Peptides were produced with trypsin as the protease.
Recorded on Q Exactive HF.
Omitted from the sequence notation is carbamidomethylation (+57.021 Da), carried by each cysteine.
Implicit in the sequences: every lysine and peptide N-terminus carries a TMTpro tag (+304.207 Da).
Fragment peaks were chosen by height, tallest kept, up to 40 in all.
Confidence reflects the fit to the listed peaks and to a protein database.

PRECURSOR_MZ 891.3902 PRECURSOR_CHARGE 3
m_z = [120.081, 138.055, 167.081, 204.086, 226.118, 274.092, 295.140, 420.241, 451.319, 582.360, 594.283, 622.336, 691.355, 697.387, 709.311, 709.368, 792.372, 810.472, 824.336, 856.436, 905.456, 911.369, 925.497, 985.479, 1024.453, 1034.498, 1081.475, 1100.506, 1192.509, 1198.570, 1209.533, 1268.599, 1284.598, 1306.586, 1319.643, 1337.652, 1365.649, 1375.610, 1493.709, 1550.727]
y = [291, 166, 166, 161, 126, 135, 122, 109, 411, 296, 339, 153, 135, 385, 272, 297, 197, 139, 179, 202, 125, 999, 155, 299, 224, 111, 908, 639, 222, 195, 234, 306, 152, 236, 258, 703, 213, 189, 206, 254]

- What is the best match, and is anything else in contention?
  DTTSFEDVS[+79.9663]PQGISDDSSTGSR
Confidence in the match: high

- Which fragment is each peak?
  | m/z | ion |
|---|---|
| 120.081 | imm F |
| 226.118 | PQ internal |
| 420.241 | b1 |
| 594.283 | y6 |
| 622.336 | b3 |
| 691.355 | b4-H2O |
| 709.311 | y7 |
| 709.368 | b4 |
| 824.336 | y8 |
| 856.436 | b5 |
| 911.369 | y9 |
| 985.479 | b6 |
| 1024.453 | y10 |
| 1081.475 | y11 |
| 1100.506 | b7 |
| 1192.509 | y12-NH3 |
| 1209.533 | y12 |
| 1268.599 | b9-H3PO4 |
| 1306.586 | y13 |
| 1365.649 | b10-H3PO4 |
| 1375.610 | y14-H3PO4 |
| 1493.709 | b11-H3PO4 |
| 1550.727 | b12-H3PO4 |

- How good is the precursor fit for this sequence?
  With a calculated m/z of 891.3892, the error comes to +1.1 ppm.

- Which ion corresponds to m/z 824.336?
  m/z 824.336, ion y8, the last 8 residues (DDSSTGSR), charge 1+.